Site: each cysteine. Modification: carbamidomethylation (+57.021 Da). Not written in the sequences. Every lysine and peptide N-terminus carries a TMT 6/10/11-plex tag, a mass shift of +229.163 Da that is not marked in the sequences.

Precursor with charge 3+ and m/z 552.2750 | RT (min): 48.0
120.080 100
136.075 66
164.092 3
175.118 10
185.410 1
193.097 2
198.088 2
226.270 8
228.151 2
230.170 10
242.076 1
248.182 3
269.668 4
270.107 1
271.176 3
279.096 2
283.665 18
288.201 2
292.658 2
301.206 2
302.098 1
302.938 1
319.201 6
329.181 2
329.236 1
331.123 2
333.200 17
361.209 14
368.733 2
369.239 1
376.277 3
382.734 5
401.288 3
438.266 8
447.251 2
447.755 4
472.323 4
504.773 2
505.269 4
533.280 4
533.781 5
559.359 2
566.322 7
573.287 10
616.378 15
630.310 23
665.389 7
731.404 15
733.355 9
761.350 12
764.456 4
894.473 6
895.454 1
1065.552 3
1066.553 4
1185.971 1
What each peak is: imm(Y) at 136.08; y1 at 175.12; y4-NH3++ at 228.15; whole tag at 230.17; internal PN(deam)G at 270.11; y2-NH3 at 271.18; internal YD at 279.10; y2 at 288.20; internal GSAL at 329.18; internal DGSA at 331.12; b1 at 361.21; y3 at 401.29; y4 at 472.32; y5 at 559.36; b3 at 573.29; y6 at 616.38; b4 at 630.31; y7 at 731.40; a5 at 733.36; b5 at 761.35; y8 at 894.47
Possible identities:
* MPN(deam)GMYDGSALIR (0.98)
PTMs: deamidation on N3
Chemical formula: C68[13C]4H116N17[15N]O22S2
Calculated mass: 1653.8058 Da
Intensity explained: 47%
Cleavages seen: 11 of 12
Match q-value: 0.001
Order not fixed by the main ion series: P2-N3

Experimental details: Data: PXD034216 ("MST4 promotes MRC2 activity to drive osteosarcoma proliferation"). The sample was obtained from Homo sapiens. Recorded for this sample: strain: SaOS-2; material: osteosarcoma cells; tmt mix: MST4 overexpression and empty vector control, three replicates each. Digestion: trypsin. The mass spectrometer used was Orbitrap Fusion, with HCD as the fragmentation method.